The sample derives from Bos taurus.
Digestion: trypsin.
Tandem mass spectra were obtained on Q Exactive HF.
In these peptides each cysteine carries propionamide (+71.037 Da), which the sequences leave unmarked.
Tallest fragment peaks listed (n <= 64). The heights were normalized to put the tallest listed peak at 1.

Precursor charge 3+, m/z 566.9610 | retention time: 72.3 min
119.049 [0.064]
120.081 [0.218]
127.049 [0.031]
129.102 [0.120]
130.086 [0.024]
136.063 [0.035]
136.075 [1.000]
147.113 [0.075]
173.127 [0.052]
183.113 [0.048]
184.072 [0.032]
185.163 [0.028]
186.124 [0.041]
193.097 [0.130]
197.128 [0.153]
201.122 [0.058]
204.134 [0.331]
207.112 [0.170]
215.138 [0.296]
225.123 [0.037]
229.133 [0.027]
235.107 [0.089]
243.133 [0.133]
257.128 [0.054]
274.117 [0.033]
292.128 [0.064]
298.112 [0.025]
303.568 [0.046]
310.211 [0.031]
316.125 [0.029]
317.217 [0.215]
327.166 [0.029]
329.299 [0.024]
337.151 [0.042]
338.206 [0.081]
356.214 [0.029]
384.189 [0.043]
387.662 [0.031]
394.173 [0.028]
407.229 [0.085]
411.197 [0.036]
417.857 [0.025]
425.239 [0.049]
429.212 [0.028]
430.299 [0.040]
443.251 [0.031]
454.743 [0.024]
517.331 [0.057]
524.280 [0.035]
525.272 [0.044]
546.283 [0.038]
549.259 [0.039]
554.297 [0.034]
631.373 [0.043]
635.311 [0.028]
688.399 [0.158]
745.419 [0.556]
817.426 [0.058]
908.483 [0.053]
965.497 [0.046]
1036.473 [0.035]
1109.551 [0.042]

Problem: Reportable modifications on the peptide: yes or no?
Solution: No, nothing to report.

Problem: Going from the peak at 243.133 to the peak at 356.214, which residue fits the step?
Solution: The two peaks differ by 113.081; this matches leucine or isoleucine (L/I), residue mass 113.084.

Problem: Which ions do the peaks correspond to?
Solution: {"y1 +K": 147.113, "y2 +G": 204.134, "y3 +L": 317.217, "y4 +L": 430.299, "y5 +S": 517.331, "y6 +N": 631.373, "y7 +G": 688.399, "y8 +G": 745.419, "y9 +Y": 908.483, "y9(2+)": 454.743, "y10 +G": 965.497, "y12 +GS": 1109.551, "b2 +EI": 243.133, "b3 +I": 356.214, "b4 +S": 443.251, "y1-18": 129.102, "y1-17": 130.086, "y2-18": 186.124, "y12-18(2+)": 546.283, "b2-18": 225.123, "b3-18": 338.206, "b4-18": 425.239, "a2": 215.138, "int(IS-28)": 173.127, "int(IS-18)": 183.113, "int(IS)": 201.122, "int(SF-28)": 207.112, "int(SF)": 235.107, "int(SFG-18)": 274.117, "int(SFG)": 292.128, "int(GGNS)": 316.125, "F immonium": 120.081, "Y immonium": 136.075}

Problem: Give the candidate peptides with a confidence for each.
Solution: EIISFGSGYGGNSLLGK, probability 99%

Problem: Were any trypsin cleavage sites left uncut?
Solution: Missed sites: 0.

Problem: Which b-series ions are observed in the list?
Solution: b2, b3 and b4.